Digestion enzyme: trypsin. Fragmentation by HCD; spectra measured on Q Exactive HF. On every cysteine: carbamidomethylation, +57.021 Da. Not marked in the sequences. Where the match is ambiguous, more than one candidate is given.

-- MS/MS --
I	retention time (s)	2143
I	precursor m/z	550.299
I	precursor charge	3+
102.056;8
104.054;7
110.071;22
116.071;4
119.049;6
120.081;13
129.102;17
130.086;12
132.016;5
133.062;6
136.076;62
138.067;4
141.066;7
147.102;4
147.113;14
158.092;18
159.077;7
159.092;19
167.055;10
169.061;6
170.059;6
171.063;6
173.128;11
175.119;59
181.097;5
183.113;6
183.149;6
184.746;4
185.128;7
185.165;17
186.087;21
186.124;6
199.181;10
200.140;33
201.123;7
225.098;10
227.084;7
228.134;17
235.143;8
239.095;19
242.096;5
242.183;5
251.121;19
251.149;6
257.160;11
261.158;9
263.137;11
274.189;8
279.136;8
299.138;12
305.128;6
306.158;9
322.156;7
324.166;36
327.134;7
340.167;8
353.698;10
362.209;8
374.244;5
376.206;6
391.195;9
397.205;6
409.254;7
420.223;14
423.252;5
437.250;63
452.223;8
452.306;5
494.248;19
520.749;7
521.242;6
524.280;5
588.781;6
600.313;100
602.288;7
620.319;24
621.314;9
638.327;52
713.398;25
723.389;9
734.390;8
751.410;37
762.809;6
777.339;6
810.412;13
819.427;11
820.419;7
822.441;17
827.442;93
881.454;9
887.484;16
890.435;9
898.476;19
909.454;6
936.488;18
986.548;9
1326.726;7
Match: VSHISNIANIYYVR [very strong, 99%]
Calculated mass: 1647.8733 Da | Backbone bonds with an ion: 10 of 13 | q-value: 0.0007 | Measured neutral mass: 1647.875 Da | Residues whose order the peaks leave open: V1-H3
Ion assignments:
110.071	imm(H)
136.076	imm(Y)
158.092	y1-NH3
173.128	IS-CO internal
175.119	y1
183.113	IS-H2O internal
185.128	IA internal
186.087	AN internal
200.140	NI-CO internal
201.123	IS internal
225.098	SH internal
228.134	NI internal
235.143	YV-CO internal
251.149	HI internal
257.160	y2-NH3
263.137	YV internal
274.189	y2
299.138	YY-CO internal
306.158	b3-H2O
324.166	b3
327.134	YY internal
376.206	b7^2
391.195	NIY internal
409.254	a4
420.223	y3-NH3
437.250	b4
452.223	HISN internal
524.280	b5
600.313	y4
620.319	b6-H2O
638.327	b6
713.398	y5
734.390	b7-NH3
751.410	b7
810.412	y6-NH3
822.441	b8
827.442	y6
881.454	y7-NH3
898.476	y7
936.488	b9